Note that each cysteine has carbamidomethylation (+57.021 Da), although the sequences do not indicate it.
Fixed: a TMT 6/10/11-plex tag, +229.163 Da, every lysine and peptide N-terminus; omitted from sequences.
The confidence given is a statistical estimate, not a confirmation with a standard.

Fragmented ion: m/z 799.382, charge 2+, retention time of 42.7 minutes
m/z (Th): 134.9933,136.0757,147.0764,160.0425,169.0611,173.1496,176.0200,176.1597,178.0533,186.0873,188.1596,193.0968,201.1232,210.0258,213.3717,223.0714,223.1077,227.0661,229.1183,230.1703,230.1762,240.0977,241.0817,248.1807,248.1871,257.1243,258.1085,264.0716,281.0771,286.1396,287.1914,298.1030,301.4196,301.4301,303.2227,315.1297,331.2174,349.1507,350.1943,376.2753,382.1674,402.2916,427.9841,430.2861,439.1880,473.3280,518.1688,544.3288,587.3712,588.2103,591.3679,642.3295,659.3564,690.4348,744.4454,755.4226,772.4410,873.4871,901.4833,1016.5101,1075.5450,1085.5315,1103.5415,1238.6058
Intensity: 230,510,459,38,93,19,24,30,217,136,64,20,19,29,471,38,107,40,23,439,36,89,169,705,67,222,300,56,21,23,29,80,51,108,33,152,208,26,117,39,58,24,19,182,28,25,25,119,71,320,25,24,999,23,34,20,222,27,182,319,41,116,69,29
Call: TVNDLEDSYGQQ
Est. probability: 0.99
Modifications: only the fixed ones; Chemical formula: C64[13C]4H105N16[15N]O27; Cleavages seen: 9 of 11; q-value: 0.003; From protein: Sodium/potassium-transporting ATPase subunit alpha-3 (Atp1a3, Q6PIC6); Position in protein: 884-895; Taxon: Mus musculus; Precursor neutral mass: 1596.749 Da; Peptide ends: one end was not made by the enzyme; Order not shown by the fragments: Y9-Q11
Peak annotations: 147.0764 y1, 331.2174 b1, 430.2861 b2, 544.3288 b3, 659.3564 b4, 772.4410 b5, 901.4833 b6, 1016.5101 b7, 1103.5415 b8, 257.1243 y2-H2O, 258.1085 y2-NH3, 315.1297 y3-NH3, 642.3295 b4-NH3, 1085.5315 b8-H2O, 303.2227 a1, 402.2916 a2, 744.4454 a5, 873.4871 a6, 1075.5450 a8, 186.0873 internal-GQ, 201.1232 internal-DL-CO, 229.1183 internal-DL, 349.1507 internal-YGQ, 136.0757 imm. Y, 230.1703 tag ion

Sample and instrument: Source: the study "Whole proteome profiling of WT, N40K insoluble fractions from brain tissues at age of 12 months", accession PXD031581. Taxon: Mus musculus. Sample conditions: run type: fraction series; material: hippocampus; time: 12 months of age; extract: RIPA-insoluble fraction (8 M urea, 2% SDS); tmt mix: wild type and N40K transgenic; fraction: 28. Protease: trypsin. Acquisition: HCD on Q Exactive HF.